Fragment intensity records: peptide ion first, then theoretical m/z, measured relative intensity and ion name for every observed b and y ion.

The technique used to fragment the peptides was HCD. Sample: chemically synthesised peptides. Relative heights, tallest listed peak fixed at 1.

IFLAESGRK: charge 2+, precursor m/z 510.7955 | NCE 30
<pre>
261.160/0.740 b2
324.177/0.060 y6++
360.235/0.030 y3
374.244/0.130 b3
380.719/0.310 y7++
447.267/0.190 y4
454.253/0.300 y8++
576.310/0.310 y5
647.347/0.790 y6
760.431/1.000 y7
907.500/0.200 y8
</pre>

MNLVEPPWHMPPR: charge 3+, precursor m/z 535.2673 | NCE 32
<pre>
175.119/0.020 y1
246.091/0.270 b2
272.172/0.010 y2
319.166/0.030 y5++
359.175/0.070 b3
369.224/0.180 y3
412.205/0.030 y6++
460.732/0.110 y7++
500.265/0.110 y4
509.258/1.000 y8++
573.779/0.030 y9++
623.313/0.040 y10++
637.324/0.090 y5
679.856/0.040 y11++
736.877/0.020 y12++
823.403/0.030 y6
920.456/0.120 y7
1017.509/0.180 y8
1146.551/0.050 y9
1245.620/0.010 y10
</pre>

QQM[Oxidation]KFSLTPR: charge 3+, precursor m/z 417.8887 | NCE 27
<pre>
136.589/0.040 y2++
175.119/0.170 y1
187.113/0.070 y3++
243.655/0.030 y4++
257.124/0.030 b2
272.172/0.750 y2
340.165/0.030 b5++
373.219/1.000 y3
404.160/0.030 b3
424.753/0.120 y7++
486.303/0.730 y4
498.271/0.220 y8++
573.336/1.000 y5
720.404/0.220 y6
848.499/0.020 y7
</pre>

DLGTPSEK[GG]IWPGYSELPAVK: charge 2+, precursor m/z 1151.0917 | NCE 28
<pre>
147.113/0.020 y1
229.118/0.050 b2
246.181/0.020 y2
286.140/0.050 b3
387.187/0.090 b4
414.271/0.380 y4
527.355/0.070 y5
656.398/0.010 y6
700.315/0.040 b7
743.430/0.070 y7
865.959/0.020 y14++
906.493/0.020 y8
909.475/0.020 y15++
942.453/0.090 b8
958.002/0.870 y16++
963.515/0.070 y9
1008.525/0.050 y17++
1037.036/0.070 y18++
1055.537/0.230 b9
1060.567/1.000 y10
1093.578/0.060 y19++
1241.616/0.220 b10
1246.647/0.620 y11
1338.669/0.020 b11
1359.731/0.170 y12
1558.754/0.020 b13
1601.869/0.080 y13
1730.911/0.020 y14
1817.943/0.020 y15
1887.912/0.030 b16
1914.996/0.050 y16
</pre>

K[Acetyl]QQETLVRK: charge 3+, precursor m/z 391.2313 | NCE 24
<pre>
147.113/0.050 y1
201.645/0.050 y3++
258.187/0.180 y4++
278.640/0.060 b4++
299.171/0.360 b2
303.214/0.130 y2
308.711/0.340 y5++
329.164/0.110 b5++
373.232/0.050 y6++
402.282/1.000 y3
427.230/0.310 b3
437.261/0.320 y7++
501.291/0.210 y8++
513.291/0.080 b8++
515.366/0.730 y4
556.273/0.370 b4
616.414/0.340 y5
657.320/0.170 b5
745.457/0.060 y6
</pre>

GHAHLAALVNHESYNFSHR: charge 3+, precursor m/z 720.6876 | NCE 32
<pre>
175.119/0.600 y1
195.088/1.000 b2
266.125/0.705 b3
399.210/0.200 y3
403.184/0.189 b4
516.268/0.263 b5
546.278/0.137 y4
561.302/0.116 b11++
588.763/0.274 y9++
658.342/0.221 b7
660.321/0.221 y5
771.426/0.189 b8
787.379/0.137 y13++
822.898/0.326 y14++
823.385/0.368 y6
879.440/0.189 y15++
910.417/0.989 y7
947.969/0.295 y16++
983.488/0.400 y17++
984.537/0.400 b10
1039.459/0.695 y8
1176.518/0.242 y9
1290.561/0.305 y10
</pre>

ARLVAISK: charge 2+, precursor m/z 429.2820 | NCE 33
<pre>
147.113/0.440 y1
228.146/0.050 b2
234.145/0.510 y2
256.171/0.020 b5++
341.230/0.040 b3
347.229/0.030 y3
356.229/0.020 b7++
418.266/0.030 y4
440.298/0.140 b4
511.335/1.000 b5
517.334/0.010 y5
624.419/0.540 b6
630.419/0.120 y6
711.451/0.220 b7
</pre>

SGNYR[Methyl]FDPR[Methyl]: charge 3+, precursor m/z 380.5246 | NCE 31
<pre>
145.061/0.060 b2
189.135/0.140 y1
286.187/1.000 y2
441.235/0.010 y6++
498.257/0.010 y7++
526.767/0.030 y8++
548.283/0.010 y4
</pre>

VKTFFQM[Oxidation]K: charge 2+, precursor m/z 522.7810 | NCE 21
<pre>
147.113/0.040 y1
228.171/0.540 b2
294.148/0.030 y2
329.218/0.090 b3
422.207/0.040 y3
473.247/0.350 y7++
476.287/0.030 b4
569.275/0.110 y4
623.355/0.020 b5
716.344/0.160 y5
751.414/0.020 b6
817.391/1.000 y6
898.449/0.020 b7
945.486/0.020 y7
</pre>

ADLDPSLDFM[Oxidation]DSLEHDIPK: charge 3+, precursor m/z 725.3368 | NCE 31
<pre>
147.113/0.180 y1
187.071/0.500 b2
244.166/0.940 y2
300.155/0.250 b3
357.250/0.180 y3
415.182/0.260 b4
472.277/0.100 y4
600.782/0.020 y10++
609.336/0.160 y5
674.316/0.110 y11++
731.830/0.130 y12++
738.378/0.120 y6
788.372/0.200 y13++
831.888/0.250 y14++
851.462/0.070 y7
880.414/1.000 y15++
937.927/0.100 y16++
938.494/0.170 y8
994.469/0.030 y17++
1053.521/0.150 y9
1200.557/0.100 y10
1347.625/0.120 y11
1462.652/0.100 y12
</pre>